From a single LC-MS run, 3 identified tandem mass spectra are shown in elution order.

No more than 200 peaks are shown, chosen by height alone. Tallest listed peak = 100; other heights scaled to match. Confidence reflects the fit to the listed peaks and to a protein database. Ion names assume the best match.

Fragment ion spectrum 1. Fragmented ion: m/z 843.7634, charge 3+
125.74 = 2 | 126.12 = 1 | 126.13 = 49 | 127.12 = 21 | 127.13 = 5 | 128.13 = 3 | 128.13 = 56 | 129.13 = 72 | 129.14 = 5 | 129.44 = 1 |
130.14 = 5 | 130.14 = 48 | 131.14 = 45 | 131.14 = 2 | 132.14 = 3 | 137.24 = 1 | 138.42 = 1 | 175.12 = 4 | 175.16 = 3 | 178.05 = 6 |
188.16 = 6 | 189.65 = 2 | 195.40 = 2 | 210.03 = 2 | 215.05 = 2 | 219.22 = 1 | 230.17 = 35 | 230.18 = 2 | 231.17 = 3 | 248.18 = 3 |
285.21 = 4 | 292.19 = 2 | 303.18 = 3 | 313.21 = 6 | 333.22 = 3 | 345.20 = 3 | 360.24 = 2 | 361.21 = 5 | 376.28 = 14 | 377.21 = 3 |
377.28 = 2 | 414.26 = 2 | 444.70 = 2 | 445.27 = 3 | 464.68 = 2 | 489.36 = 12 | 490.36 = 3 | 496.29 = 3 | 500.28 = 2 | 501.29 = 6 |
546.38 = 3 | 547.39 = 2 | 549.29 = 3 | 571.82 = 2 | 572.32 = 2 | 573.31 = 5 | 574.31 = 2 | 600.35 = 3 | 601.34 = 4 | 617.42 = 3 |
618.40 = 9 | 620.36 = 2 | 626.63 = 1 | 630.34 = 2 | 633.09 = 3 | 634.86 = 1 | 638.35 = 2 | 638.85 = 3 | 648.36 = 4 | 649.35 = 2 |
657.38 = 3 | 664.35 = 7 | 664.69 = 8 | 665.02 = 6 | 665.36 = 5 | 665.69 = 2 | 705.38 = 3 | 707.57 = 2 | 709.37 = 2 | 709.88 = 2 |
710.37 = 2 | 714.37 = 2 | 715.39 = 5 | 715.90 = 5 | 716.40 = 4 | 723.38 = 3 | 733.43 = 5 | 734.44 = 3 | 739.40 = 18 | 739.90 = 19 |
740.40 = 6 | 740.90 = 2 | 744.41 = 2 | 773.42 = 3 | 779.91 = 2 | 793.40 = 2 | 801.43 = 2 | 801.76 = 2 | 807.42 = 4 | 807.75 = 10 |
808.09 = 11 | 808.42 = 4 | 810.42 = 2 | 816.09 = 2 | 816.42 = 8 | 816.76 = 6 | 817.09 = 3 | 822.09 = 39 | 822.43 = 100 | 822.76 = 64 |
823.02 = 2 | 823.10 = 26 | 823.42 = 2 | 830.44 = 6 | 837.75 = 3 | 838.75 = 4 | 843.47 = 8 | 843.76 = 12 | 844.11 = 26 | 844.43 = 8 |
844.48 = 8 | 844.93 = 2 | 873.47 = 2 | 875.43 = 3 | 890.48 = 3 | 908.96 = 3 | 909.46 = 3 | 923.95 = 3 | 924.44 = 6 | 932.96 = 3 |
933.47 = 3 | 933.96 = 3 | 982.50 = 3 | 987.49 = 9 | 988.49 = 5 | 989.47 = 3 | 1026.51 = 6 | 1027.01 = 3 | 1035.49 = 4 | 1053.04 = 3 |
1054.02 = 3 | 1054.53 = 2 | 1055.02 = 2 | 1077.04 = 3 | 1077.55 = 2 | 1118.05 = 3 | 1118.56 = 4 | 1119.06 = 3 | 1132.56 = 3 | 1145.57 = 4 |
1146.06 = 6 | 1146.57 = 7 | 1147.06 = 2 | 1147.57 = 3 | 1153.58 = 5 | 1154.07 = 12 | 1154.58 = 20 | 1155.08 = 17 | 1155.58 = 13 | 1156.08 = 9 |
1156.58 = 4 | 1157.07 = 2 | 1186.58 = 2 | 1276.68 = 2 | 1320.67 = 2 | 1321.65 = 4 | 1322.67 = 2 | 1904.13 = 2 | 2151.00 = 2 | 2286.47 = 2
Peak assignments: [(376.28, "y1+"), (489.36, "y2+"), (618.40, "y3+"), (733.43, "y4+"), (445.27, "y5++"), (361.21, "b1+"), (549.29, "b3+"), (648.36, "b4+"), (705.38, "b5+"), (1035.49, "b8+"), (630.34, "b4-H2O+"), (333.22, "a1+"), (620.36, "a4+"), (822.09, "precursor-CH4SO+++"), (837.75, "precursor-NH3+++"), (230.17, "tag ion"), (126.12, "reporter"), (126.13, "reporter"), (127.12, "reporter"), (127.13, "reporter"), (128.13, "reporter"), (128.13, "reporter"), (129.13, "reporter"), (129.14, "reporter"), (130.14, "reporter"), (130.14, "reporter"), (131.14, "reporter"), (131.14, "reporter"), (132.14, "reporter 13C"), (231.17, "tag ion 13C"), (377.28, "y1+ 13C"), (490.36, "y2+ 13C"), (734.44, "y4+ 13C"), (822.43, "precursor-CH4SO+++ 13C"), (822.76, "precursor-CH4SO+++ 13C2"), (823.10, "precursor-CH4SO+++ 13C3")]
Likeliest peptide: (+229.16)-MTSVGSQDTTGPM(+15.99)TRDELK(+229.16) at M+1 - very likely, 85%
Calculated mass: 2527.2664 Da

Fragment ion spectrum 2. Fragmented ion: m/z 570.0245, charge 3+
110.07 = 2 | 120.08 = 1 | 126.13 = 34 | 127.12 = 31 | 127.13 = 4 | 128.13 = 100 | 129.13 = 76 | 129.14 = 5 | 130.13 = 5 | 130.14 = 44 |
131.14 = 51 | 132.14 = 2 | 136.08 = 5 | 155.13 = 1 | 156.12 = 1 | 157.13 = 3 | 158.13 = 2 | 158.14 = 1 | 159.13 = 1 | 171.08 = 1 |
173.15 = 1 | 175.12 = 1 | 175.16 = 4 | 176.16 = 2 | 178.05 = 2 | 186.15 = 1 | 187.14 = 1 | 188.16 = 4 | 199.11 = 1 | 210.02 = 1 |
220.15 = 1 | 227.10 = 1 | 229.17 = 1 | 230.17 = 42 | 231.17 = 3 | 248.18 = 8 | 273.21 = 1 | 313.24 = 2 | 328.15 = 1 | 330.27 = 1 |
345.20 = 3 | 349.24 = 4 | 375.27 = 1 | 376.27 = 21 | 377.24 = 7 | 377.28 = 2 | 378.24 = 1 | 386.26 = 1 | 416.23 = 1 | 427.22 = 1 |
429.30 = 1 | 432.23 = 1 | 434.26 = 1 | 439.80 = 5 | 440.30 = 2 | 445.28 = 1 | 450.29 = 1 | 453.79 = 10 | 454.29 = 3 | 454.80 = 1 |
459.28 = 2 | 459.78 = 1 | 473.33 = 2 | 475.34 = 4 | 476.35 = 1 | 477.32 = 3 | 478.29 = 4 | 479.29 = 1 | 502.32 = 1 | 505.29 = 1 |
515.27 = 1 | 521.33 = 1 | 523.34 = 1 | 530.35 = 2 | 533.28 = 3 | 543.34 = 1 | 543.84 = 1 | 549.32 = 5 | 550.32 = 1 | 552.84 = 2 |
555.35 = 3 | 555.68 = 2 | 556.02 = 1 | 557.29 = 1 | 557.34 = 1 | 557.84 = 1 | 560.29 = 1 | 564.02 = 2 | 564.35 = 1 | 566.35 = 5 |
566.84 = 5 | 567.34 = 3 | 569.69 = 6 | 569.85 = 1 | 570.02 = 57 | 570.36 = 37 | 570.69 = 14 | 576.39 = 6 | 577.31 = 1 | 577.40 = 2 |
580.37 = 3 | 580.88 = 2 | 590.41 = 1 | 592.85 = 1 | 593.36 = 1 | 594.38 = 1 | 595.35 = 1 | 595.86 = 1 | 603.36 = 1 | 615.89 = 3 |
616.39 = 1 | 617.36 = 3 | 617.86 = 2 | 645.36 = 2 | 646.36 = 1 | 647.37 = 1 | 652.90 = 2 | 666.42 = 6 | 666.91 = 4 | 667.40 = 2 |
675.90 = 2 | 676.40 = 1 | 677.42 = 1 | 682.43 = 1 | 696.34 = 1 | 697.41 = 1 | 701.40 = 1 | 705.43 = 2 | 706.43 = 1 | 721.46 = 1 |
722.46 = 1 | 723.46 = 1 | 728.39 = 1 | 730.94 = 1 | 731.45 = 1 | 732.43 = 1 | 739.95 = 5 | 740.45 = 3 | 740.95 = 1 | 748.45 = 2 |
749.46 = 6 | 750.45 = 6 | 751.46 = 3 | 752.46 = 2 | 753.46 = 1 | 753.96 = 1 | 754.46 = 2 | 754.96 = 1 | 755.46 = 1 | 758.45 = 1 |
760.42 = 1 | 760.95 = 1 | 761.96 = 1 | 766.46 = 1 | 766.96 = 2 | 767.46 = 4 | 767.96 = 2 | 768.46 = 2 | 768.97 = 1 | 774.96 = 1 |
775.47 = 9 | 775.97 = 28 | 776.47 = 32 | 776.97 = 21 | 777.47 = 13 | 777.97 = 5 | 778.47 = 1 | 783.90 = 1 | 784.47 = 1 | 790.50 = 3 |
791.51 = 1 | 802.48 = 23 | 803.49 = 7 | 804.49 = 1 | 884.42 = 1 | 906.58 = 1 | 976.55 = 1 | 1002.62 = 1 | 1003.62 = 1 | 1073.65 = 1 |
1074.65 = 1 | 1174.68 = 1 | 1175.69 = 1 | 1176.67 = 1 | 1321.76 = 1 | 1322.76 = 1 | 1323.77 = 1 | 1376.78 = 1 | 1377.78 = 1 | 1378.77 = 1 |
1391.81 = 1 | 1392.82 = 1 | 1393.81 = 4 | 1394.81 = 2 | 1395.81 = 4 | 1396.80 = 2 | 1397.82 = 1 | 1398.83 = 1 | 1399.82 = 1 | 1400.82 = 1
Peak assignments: [(376.27, "y1+"), (475.34, "y2+"), (576.39, "y3+"), (705.43, "y4+"), (802.48, "y5+"), (580.37, "y6++"), (615.89, "y7++"), (666.42, "y8++"), (377.24, "b1+"), (478.29, "b2+"), (549.32, "b3+"), (906.58, "b4+"), (453.79, "b4++"), (502.32, "b5++"), (566.84, "b6++"), (617.36, "b7++"), (784.47, "y5-H2O+"), (445.28, "b4-NH3++"), (349.24, "a1+"), (450.29, "a2+"), (521.33, "a3+"), (564.02, "precursor-H2O+++"), (570.02, "precursor+++"), (328.15, "int(PET)"), (427.22, "int(PETV)"), (530.35, "int(TAK(+229.16))"), (120.08, "imm. F"), (230.17, "tag ion"), (126.13, "reporter"), (127.12, "reporter"), (127.13, "reporter"), (128.13, "reporter"), (129.13, "reporter"), (129.14, "reporter"), (130.13, "reporter"), (130.14, "reporter"), (131.14, "reporter"), (132.14, "reporter 13C"), (231.17, "tag ion 13C"), (377.28, "y1+ 13C"), (378.24, "b1+ 13C"), (454.29, "b4++ 13C"), (454.80, "b4++ 13C2"), (476.35, "y2+ 13C"), (479.29, "b2+ 13C"), (550.32, "b3+ 13C"), (564.35, "precursor-H2O+++ 13C"), (567.34, "b6++ 13C"), (570.36, "precursor+++ 13C"), (570.69, "precursor+++ 13C2"), (577.40, "y3+ 13C"), (580.88, "y6++ 13C"), (616.39, "y7++ 13C"), (617.86, "b7++ 13C"), (706.43, "y4+ 13C"), (803.49, "y5+ 13C"), (804.49, "y5+ 13C2")]
Likeliest peptide: (+229.16)-FTAK(+229.16)PETVK(+229.16) - near certain, 99%
Calculated mass: 1707.0539 Da
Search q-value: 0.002
Peptide ends: one end was not made by the enzyme

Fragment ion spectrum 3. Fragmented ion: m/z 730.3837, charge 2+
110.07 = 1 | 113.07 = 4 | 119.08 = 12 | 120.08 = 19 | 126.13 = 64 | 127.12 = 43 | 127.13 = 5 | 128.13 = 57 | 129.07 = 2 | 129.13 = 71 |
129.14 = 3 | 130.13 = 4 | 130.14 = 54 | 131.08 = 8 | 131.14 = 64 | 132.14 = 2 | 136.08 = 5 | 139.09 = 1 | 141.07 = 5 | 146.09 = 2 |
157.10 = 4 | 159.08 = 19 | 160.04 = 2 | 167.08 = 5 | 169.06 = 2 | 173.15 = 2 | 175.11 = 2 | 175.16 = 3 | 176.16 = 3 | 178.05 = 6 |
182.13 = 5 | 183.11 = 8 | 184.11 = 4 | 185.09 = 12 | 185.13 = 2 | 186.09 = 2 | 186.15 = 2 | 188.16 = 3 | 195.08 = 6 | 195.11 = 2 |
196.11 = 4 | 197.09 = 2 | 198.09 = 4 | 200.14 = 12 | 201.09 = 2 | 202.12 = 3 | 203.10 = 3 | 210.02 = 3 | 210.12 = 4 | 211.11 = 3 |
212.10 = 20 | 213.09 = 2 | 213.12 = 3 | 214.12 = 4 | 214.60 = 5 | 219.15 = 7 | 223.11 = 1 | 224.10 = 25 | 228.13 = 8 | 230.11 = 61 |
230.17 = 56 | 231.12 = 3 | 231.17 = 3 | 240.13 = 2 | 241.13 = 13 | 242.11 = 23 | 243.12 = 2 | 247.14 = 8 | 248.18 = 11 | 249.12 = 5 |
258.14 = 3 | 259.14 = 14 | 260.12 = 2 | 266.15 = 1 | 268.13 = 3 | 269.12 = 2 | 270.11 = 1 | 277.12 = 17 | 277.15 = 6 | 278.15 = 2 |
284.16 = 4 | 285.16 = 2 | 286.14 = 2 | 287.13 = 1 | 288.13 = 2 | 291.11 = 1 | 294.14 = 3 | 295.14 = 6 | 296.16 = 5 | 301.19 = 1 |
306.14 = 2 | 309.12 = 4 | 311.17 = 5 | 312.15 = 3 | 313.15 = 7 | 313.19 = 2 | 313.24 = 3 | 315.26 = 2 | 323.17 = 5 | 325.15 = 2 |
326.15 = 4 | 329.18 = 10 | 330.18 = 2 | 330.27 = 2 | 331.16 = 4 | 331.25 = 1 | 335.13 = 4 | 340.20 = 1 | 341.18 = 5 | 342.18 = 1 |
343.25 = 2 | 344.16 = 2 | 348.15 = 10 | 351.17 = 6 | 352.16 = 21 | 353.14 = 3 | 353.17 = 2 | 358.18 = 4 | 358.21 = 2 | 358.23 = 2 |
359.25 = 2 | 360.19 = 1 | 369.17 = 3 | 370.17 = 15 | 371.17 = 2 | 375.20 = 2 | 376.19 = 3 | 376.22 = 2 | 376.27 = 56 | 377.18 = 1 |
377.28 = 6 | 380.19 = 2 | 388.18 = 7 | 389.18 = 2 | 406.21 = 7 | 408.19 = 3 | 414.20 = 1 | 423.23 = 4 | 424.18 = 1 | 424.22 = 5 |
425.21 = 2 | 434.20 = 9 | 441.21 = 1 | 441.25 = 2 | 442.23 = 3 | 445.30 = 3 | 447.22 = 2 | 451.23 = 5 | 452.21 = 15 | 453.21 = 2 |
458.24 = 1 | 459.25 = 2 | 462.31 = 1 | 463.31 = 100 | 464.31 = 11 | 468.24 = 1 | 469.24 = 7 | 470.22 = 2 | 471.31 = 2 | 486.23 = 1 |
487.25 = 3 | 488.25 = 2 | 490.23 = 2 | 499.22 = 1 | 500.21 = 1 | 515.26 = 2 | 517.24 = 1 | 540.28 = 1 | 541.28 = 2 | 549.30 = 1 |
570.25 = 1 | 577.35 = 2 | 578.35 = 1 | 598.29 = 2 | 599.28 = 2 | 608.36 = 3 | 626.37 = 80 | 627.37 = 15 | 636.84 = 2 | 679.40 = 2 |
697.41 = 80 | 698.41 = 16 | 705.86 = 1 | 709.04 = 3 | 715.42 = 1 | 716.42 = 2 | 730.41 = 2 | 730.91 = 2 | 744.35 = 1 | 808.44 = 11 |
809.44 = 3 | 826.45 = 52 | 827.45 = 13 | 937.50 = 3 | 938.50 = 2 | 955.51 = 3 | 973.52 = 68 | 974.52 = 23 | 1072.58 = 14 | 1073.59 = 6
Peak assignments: [(376.27, "y1+"), (463.31, "y2+"), (626.37, "y3+"), (697.41, "y4+"), (826.45, "y5+"), (973.52, "y6+"), (1072.58, "y7+"), (159.08, "b2+"), (260.12, "b3+"), (388.18, "b4+"), (487.25, "b5+"), (359.25, "y1-NH3+"), (445.30, "y2-H2O+"), (608.36, "y3-H2O+"), (679.40, "y4-H2O+"), (808.44, "y5-H2O+"), (955.51, "y6-H2O+"), (141.07, "b2-H2O+"), (242.11, "b3-H2O+"), (370.17, "b4-H2O+"), (469.24, "b5-H2O+"), (470.22, "b5-NH3+"), (360.19, "a4+"), (459.25, "a5+"), (175.11, "int(TT-CO)"), (185.09, "int(TT-H2O)"), (200.14, "int(QV-CO)"), (201.09, "int(EA)"), (202.12, "int(TQ-CO)"), (203.10, "int(TT)"), (212.10, "int(TQ-H2O)"), (219.15, "int(VF-CO)"), (228.13, "int(QV)"), (230.11, "int(TQ)"), (247.14, "int(VF)"), (249.12, "int(FE-CO)"), (277.12, "int(FE)"), (311.17, "int(TQV-H2O)"), (313.15, "int(TTQ-H2O)"), (329.18, "int(TQV)"), (331.16, "int(TTQ)"), (348.15, "int(FEA)"), (358.18, "int(VFE-H2O)"), (375.20, "int(QVF)"), (376.19, "int(VFE)"), (447.22, "int(VFEA)"), (120.08, "imm. F"), (136.08, "imm. Y"), (230.17, "tag ion"), (126.13, "reporter"), (127.12, "reporter"), (127.13, "reporter"), (128.13, "reporter"), (129.13, "reporter"), (129.14, "reporter"), (130.13, "reporter"), (130.14, "reporter"), (131.14, "reporter"), (132.14, "reporter 13C"), (231.12, "int(TQ) 13C"), (231.17, "tag ion 13C"), (243.12, "b3-H2O+ 13C"), (330.18, "int(TQV) 13C"), (371.17, "b4-H2O+ 13C"), (377.28, "y1+ 13C"), (389.18, "b4+ 13C"), (464.31, "y2+ 13C"), (488.25, "b5+ 13C"), (627.37, "y3+ 13C"), (698.41, "y4+ 13C"), (809.44, "y5-H2O+ 13C"), (827.45, "y5+ 13C"), (974.52, "y6+ 13C"), (1073.59, "y7+ 13C")]
Likeliest peptide: GTTQVFEAYSK(+229.16) - near certain, 99%
Calculated mass: 1458.7557 Da
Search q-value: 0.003

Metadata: The digestion used trypsin.